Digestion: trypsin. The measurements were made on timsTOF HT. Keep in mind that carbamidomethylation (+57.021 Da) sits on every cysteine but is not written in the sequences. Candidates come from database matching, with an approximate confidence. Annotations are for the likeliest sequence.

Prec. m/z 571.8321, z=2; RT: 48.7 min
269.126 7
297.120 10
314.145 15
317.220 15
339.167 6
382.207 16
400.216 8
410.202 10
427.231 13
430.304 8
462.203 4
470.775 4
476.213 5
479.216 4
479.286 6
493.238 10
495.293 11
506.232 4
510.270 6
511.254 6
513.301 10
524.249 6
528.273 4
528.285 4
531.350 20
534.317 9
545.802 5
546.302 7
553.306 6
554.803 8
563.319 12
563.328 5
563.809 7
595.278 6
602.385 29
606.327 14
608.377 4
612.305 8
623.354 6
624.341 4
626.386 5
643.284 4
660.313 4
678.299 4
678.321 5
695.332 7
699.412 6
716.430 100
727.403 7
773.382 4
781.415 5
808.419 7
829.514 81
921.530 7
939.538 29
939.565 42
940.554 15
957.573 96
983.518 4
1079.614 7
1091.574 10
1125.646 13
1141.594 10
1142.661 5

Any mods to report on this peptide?
No modification to report.

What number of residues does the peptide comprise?
The peptide is 11 residues long.

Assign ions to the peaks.
317.22: y3+ +IGK, 430.30: y4+ +I, 531.35: y5+ +T, 602.39: y6+ +A, 716.43: y7+ +N, 829.51: y8+ +L, 957.57: y9+ +Q, 479.29: y9++, 314.15: b3+ +GQQ, 427.23: b4+ +L, 612.31: b6+ +NA, 939.54: b9+ +TII, 699.41: y7-NH3+, 939.57: y9-H2O+, 940.55: y9-NH3+, 470.78: y9-NH3++, 534.32: y10-H2O++, 297.12: b3-NH3+, 410.20: b4-NH3+, 524.25: b5-NH3+, 595.28: b6-NH3+, 808.42: b8-H2O+, 921.53: b9-H2O+, 563.32: prec-NH3++, 1142.66: prec+, 400.22: LNAT internal

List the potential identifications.
GQQLNATIIGK
How sure: 0.99
Alternatives: none in contention

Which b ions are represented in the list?
b3, b4, b6 and b9.